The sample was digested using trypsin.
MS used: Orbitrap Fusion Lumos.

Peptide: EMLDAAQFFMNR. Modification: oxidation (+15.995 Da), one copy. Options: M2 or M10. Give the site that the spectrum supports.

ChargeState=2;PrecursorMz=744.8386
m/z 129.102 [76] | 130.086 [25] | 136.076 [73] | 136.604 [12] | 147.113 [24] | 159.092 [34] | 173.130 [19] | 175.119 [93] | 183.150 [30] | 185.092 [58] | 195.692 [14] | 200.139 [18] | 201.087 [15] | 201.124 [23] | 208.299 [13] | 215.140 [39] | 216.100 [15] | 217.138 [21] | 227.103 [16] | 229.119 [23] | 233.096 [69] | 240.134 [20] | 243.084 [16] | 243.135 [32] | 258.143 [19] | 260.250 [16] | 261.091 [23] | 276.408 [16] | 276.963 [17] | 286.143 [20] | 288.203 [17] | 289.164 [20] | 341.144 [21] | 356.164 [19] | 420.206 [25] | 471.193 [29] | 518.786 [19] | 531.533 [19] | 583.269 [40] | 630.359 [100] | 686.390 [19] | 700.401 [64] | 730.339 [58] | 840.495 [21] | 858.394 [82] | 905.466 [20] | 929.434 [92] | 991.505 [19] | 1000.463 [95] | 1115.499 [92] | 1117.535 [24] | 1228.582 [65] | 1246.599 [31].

Supporting ion data: y7 at 929.434, y8 at 1000.463 and y9 at 1115.499. Fit: M10, not M2. The answer is M10, corresponding to EMLDAAQFFM[+15.9949]NR.

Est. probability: 99%
Identified fragments: 175.119 y1; 201.124 internal LD-CO; 229.119 internal LD; 233.096 a2; 243.084 b2-H2O; 261.091 b2; 289.164 y2; 356.164 b3-H2O; 471.193 b4-H2O; 583.269 y4; 730.339 y5; 858.394 y6; 929.434 y7; 1000.463 y8; 1115.499 y9; 1228.582 y10